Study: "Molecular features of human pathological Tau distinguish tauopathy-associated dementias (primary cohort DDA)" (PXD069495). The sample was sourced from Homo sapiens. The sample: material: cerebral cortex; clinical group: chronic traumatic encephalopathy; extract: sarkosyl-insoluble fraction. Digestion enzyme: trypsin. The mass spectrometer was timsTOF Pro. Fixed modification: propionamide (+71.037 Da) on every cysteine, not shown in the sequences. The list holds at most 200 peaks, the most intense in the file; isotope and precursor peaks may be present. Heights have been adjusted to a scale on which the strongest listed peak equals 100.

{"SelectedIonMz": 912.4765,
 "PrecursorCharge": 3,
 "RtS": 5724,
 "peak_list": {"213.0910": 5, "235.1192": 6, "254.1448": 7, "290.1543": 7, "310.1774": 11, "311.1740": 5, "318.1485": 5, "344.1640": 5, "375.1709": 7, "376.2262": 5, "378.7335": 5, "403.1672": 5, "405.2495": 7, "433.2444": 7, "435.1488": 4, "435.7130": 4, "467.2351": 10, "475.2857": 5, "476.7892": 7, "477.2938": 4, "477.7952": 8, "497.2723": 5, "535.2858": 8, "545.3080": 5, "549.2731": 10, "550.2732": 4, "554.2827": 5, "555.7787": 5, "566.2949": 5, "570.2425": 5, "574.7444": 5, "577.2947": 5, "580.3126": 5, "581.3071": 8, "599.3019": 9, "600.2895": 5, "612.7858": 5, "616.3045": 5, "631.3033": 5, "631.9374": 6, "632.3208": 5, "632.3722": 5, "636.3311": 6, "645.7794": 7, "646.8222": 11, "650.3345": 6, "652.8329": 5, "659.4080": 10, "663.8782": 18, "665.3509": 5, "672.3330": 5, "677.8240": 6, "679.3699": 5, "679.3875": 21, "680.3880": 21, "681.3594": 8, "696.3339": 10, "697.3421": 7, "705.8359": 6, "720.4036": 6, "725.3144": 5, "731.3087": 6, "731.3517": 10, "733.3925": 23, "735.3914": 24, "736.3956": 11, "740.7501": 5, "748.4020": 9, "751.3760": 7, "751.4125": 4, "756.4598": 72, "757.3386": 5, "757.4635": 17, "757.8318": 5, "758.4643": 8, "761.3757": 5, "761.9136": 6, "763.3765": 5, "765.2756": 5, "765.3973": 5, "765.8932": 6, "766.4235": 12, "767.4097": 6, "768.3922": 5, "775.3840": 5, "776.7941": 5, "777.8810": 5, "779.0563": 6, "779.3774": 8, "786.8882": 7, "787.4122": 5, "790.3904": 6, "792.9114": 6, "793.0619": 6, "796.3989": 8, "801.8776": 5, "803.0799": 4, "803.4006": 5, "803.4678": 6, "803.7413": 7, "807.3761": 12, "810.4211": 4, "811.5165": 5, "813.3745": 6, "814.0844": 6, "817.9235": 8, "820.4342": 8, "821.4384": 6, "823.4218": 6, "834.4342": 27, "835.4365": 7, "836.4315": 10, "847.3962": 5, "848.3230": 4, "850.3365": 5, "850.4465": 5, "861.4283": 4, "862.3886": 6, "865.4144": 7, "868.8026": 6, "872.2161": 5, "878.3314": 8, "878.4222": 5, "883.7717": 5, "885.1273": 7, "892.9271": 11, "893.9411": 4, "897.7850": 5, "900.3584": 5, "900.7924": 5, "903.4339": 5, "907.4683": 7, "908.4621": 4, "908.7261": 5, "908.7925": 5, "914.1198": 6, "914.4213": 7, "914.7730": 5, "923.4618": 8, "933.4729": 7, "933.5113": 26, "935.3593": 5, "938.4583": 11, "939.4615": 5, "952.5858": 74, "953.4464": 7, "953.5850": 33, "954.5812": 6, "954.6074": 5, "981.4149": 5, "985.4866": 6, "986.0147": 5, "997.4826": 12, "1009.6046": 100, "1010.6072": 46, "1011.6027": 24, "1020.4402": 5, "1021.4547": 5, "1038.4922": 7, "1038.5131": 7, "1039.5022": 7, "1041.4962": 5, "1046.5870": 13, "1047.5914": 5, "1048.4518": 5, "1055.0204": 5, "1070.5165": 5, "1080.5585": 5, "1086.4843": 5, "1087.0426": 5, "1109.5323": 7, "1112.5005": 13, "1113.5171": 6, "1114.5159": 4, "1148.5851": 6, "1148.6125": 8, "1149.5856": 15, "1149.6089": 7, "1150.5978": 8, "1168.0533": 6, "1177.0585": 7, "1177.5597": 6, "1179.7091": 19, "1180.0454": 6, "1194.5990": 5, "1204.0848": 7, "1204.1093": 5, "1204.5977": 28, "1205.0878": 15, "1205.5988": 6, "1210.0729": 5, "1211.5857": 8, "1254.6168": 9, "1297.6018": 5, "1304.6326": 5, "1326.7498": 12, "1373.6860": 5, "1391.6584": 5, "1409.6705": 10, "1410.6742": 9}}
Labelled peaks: y5 475.2857, y7 659.4080, y8 756.4598, y8++ 378.7335, y10 952.5858, y10++ 476.7892, y11 1009.6046, y13 1179.7091, y14 1326.7498, y14++ 663.8782, y15++ 720.4036, b4 433.2444, b5 580.3126, b6 679.3875, b7 766.4235, b8 823.4218, b9 997.4826, b10 1112.5005, b13 1409.6705, y17-H2O++ 803.4678, b7-H2O 748.4020, b13-H2O 1391.6584, a4 405.2495, int(IM[Oxidation]G) 318.1485, int(M[Oxidation]GIG) 375.1709, int(PAISGA) 497.2723, y10++ M+1 477.2938, y8 M+1 757.4635, y8 M+2 758.4643, y10 M+1 953.5850, y10 M+2 954.5812, y11 M+1 1010.6072, y11 M+2 1011.6027, b13 M+1 1410.6742
Best candidate: IVGYFVSGCDPSIM[Oxidation]GIGPVPAISGALK
P(correct): 0.99
Chemical formula: C124H199N29O36S2 | Precursor error: +0.1 ppm | Matched intensity: 35% | Protein: 3-ketoacyl-CoA thiolase, mitochondrial (ACAA2, P42765) | Residues: 279-305 | Precursor neutral mass: 2734.408 Da